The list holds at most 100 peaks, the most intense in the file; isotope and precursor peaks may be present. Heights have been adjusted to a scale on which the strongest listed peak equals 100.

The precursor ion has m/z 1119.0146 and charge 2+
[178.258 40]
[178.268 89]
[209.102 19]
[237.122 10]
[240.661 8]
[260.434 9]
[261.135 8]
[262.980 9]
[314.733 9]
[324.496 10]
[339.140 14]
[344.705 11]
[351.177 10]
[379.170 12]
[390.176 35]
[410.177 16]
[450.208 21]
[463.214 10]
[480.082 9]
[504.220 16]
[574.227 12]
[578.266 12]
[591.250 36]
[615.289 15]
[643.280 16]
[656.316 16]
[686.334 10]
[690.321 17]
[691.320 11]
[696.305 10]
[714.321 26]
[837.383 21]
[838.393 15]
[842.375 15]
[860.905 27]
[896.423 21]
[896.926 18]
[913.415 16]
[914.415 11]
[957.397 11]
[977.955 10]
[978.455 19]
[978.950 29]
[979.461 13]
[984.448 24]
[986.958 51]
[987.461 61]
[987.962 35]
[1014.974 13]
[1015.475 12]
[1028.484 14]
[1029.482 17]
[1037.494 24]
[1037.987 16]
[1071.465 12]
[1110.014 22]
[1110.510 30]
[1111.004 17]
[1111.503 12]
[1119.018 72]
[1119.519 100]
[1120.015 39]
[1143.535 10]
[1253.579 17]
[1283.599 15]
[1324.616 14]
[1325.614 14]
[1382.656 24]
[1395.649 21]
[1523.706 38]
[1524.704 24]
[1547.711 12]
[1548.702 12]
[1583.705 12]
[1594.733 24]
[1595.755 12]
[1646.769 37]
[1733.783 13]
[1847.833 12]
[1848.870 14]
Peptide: YTPSGHAGAAASESLFVSNHAY
Estimated confidence: almost certain, 99%
Monoisotopic mass: 2236.0185 Da
Precursor error: -1.7 ppm
Matched intensity: 70%
Backbone bonds with an ion: 14 of 21
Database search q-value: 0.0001
Ions assigned:
m/z 209.102: int HA
m/z 237.122: a2
m/z 339.140: int SNH
m/z 379.170: int PSGH
m/z 390.176: y3
m/z 410.177: int SNHA
m/z 450.208: int PSGHA
m/z 504.220: y4
m/z 574.227: y5-NH3
m/z 591.250: y5
m/z 615.289: a6
m/z 643.280: b6
m/z 690.321: y6
m/z 691.320: y6 13C
m/z 696.305: b7-H2O
m/z 714.321: b7
m/z 837.383: y7
m/z 838.393: y7 13C
m/z 842.375: b9
m/z 913.415: b10
m/z 914.415: b10 13C
m/z 977.955: y20-H2O^2
m/z 978.455: y20-NH3^2
m/z 978.950: y20-NH3^2 13C
m/z 984.448: b11
m/z 986.958: y20^2
m/z 987.461: y20^2 13C
m/z 987.962: y20^2 13C2
m/z 1028.484: b21^2
m/z 1037.494: y9
m/z 1071.465: b12
m/z 1110.014: prec-H2O^2
m/z 1110.510: prec-H2O^2 13C
m/z 1111.004: prec-H2O^2 13C2
m/z 1111.503: prec-H2O^2 13C3
m/z 1119.018: prec^2
m/z 1119.519: prec^2 13C
m/z 1120.015: prec^2 13C2
m/z 1253.579: y11
m/z 1324.616: y12
m/z 1325.614: y12 13C
m/z 1395.649: y13
m/z 1523.706: y15
m/z 1524.704: y15 13C
m/z 1547.711: b16
m/z 1548.702: b16 13C
m/z 1594.733: y16
m/z 1646.769: b17
m/z 1733.783: b18
m/z 1847.833: b19

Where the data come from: Conditions of this sample: organism: Papio (baboon). Digestion of the proteins employed trypsin. The measurements used Orbitrap Fusion Lumos as the mass spectrometer and HCD for fragmentation.